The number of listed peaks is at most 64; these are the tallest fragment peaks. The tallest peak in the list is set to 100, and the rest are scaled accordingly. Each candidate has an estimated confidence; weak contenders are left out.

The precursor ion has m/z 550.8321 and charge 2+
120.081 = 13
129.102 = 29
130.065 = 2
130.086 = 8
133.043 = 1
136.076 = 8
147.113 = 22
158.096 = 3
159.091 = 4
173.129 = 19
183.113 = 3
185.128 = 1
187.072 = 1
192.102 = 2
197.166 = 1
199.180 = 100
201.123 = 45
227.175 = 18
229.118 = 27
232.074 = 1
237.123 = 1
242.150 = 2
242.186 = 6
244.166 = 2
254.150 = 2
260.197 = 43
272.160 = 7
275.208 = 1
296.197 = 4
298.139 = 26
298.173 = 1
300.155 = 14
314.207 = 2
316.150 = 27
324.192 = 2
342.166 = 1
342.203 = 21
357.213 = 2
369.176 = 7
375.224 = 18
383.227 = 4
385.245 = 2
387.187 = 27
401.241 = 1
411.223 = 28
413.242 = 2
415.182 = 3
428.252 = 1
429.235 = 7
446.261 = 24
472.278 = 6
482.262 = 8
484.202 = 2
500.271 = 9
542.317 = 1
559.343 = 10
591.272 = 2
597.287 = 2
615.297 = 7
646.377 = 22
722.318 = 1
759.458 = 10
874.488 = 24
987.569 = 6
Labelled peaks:
* 147.113 = y1 +K
* 260.197 = y2 +L
* 375.224 = y3 +D
* 446.261 = y4 +A
* 559.343 = y5 +I
* 646.377 = y6 +S
* 759.458 = y7 +I
* 874.488 = y8 +D
* 987.569 = y9 +I
* 227.175 = b2 +II
* 342.203 = b3 +D
* 542.317 = b5 +IS
* 129.102 = y1-H2O
* 130.086 = y1-NH3
* 242.186 = y2-H2O
* 357.213 = y3-H2O
* 428.252 = y4-H2O
* 429.235 = y4-NH3
* 324.192 = b3-H2O
* 199.180 = a2
* 314.207 = a3
* 173.129 = internal IS-CO
* 183.113 = internal IS-H2O
* 185.128 = internal IA
* 187.072 = internal AD
* 201.123 = internal IS
* 229.118 = internal ID
* 254.150 = internal SIA-H2O
* 272.160 = internal SIA
* 298.139 = internal DIS-H2O
* 300.155 = internal IAD
* 316.150 = internal DIS
* 385.245 = internal ISIA
* 387.187 = internal SIAD
* 413.242 = internal IADL
Proposed sequence: IIDISIADLK (0.99)
Mods: none
Chemical formula: C50H89N11O16
Theoretical neutral mass: 1099.6489 Da
Cleavages seen: 9 of 9
Protein: Transcription elongation factor GreA (greA, Q73J81)
Position in protein: 892-901
Observed mass: 1099.650 Da
Order taken from the database: none

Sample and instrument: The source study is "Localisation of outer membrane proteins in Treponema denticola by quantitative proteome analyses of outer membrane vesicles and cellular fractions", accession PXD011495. The sample derives from Treponema denticola ATCC 35405. The sample: strain: ATCC 35405. Digested with trypsin. Analysis was carried out on Q Exactive.